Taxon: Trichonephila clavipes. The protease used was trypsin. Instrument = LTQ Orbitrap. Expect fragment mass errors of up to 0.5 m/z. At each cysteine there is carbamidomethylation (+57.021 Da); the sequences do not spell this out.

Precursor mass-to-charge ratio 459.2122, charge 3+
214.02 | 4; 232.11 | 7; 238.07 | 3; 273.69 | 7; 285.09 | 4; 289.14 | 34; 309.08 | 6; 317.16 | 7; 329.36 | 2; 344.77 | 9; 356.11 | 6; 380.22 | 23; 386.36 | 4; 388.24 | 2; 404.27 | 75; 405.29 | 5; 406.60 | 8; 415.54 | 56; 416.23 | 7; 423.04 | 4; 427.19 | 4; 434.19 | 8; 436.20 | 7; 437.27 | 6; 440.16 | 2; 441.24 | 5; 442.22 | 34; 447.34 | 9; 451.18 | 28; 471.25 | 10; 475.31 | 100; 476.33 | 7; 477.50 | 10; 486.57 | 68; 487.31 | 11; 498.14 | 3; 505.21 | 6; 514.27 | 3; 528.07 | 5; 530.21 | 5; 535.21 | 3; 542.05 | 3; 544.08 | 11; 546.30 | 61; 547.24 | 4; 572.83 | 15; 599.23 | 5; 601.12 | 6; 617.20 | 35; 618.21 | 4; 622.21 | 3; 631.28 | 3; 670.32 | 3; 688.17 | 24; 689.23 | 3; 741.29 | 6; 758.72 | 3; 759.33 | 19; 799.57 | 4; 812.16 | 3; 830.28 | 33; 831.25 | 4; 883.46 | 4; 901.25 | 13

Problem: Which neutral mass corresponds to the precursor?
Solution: 1374.615 Da, the result of (m/z minus 1.00728) times 3.

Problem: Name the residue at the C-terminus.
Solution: Arginine [R].

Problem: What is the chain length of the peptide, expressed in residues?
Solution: Residue count: 17.

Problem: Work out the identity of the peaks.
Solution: 232.11 = y2, 289.14 = y3, 317.16 = b4, 344.77 = y8^2+ or b9^2+, 380.22 = y9^2+ or b10^2+, 404.27 = y4, 405.29 = y4 isotope, 415.54 = y10^2+ or b11^2+, 442.22 = b12-H2O^2+ or y11-H2O^2+, 451.18 = y11^2+ or b12^2+, 475.31 = y5, 476.33 = y5 isotope, 486.57 = y12^2+ or b13^2+, 530.21 = y13^2+, 544.08 = b14^2+, 546.30 = y6, 547.24 = y6 isotope, 572.83 = b15^2+, 617.20 = y7 or b8, 631.28 = y15^2+, 688.17 = b9 or y8, 759.33 = y9 or b10, 830.28 = y10 or b11, 901.25 = b12 or y11

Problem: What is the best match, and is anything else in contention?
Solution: {"GGDSSAAAAAAAADGGR": 0.99}

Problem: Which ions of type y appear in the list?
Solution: y2, y3, y4, y5, y6, y13 and y15.

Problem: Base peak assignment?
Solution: At m/z 475.31: y5, corresponding to the last 5 residues (ADGGR), charge 1+.

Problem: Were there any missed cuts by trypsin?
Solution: None were missed.